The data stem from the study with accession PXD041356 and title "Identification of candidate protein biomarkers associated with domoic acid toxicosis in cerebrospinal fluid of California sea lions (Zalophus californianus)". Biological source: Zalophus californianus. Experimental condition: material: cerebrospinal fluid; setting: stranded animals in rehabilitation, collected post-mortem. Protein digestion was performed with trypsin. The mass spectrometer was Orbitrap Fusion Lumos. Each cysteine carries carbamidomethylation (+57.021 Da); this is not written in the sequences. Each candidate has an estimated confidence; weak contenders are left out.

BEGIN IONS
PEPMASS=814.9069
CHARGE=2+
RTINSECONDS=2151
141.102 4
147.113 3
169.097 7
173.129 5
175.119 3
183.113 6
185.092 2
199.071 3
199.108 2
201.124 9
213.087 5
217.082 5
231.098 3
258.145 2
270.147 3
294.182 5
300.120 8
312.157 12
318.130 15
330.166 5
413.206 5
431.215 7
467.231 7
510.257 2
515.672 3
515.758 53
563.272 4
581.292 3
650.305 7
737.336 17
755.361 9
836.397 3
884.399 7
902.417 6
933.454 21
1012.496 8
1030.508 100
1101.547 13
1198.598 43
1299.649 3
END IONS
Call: ISETPAPPVSSTGEEK - 99%
Mods: none; Elemental formula: C69H113N17O28; Monoisotopic mass: 1627.7941 Da; Bond coverage: 11 of 15; Protein match: Protein FAM210B, mitochondrial isoform X1 (FAM210B, A0A6J2F8K1); Position in protein: 67-82
Peak assignments:
141.10 → int PA-CO
147.11 → y1
169.10 → int PA
173.13 → a2
183.11 → b2-H2O
199.07 → int SE-H2O
199.11 → int TP
201.12 → b2
213.09 → int ET-H2O
217.08 → int SE
231.10 → int ET
258.15 → y2-H2O
270.15 → int TPA
294.18 → int PPV
300.12 → int SET-H2O
312.16 → b3-H2O
318.13 → int SET
330.17 → b3
413.21 → b4-H2O
431.22 → b4
467.23 → y9 2+
510.26 → b5-H2O
515.76 → y10 2+
563.27 → y5
581.29 → b6-H2O
650.31 → y6
737.34 → y7
836.40 → y8
933.45 → y9
1012.50 → y10-H2O
1030.51 → y10
1101.55 → y11
1198.60 → y12
1299.65 → y13